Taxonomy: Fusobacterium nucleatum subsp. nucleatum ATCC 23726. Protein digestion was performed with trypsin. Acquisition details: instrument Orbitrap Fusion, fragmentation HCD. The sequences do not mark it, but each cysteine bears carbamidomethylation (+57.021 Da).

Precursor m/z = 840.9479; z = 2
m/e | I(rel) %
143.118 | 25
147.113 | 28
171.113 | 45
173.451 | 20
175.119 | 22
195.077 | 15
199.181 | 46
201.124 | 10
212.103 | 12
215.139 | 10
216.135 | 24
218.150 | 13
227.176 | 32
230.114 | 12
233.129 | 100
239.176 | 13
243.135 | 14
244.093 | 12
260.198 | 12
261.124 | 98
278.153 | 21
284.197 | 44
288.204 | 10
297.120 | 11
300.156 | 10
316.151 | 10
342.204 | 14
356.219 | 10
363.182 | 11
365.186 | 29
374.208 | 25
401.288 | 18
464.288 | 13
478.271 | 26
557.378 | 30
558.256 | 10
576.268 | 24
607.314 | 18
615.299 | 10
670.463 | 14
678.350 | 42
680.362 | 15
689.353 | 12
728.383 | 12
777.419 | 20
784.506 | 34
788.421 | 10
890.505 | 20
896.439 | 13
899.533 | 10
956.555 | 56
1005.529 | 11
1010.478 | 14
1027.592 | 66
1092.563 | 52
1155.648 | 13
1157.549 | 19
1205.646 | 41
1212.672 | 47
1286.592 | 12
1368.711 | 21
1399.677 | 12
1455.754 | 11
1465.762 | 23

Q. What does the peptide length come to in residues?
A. Residues: 15.

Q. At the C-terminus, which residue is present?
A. Lysine (K).

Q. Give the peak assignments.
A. y1 = 147.113, b2 = 216.135, y2-NH3 = 261.124, y2 = 278.153, internal LVA = 284.197, internal VAE = 300.156, internal LSD = 316.151, y3 = 365.186, internal PYL = 374.208, y4 = 478.271, internal PYLSD = 576.268, y5 = 607.314, y6 = 678.350, internal PYLSDL = 689.353, y7 = 777.419, y14-H2O++ = 788.421, y8 = 890.505, y9 = 1005.529, y10 = 1092.563, y11 = 1205.646, y12 = 1368.711, y13 = 1465.762

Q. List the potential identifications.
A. SKPYLSDLVAELSMK
Probability correct: 99%
Probably co-isolated: LLDQGQAGDNIGVLLR (2+, m/z 841.47): y1 = 175.119, b2 = 227.176, y2 = 288.204, b3 = 342.204, y3 = 401.288, y5 = 557.378, y6 = 670.463, y7 = 784.506, y8 = 899.533, y9 = 956.555, y10 = 1027.592, y11 = 1155.648, y12 = 1212.672, y14 = 1455.754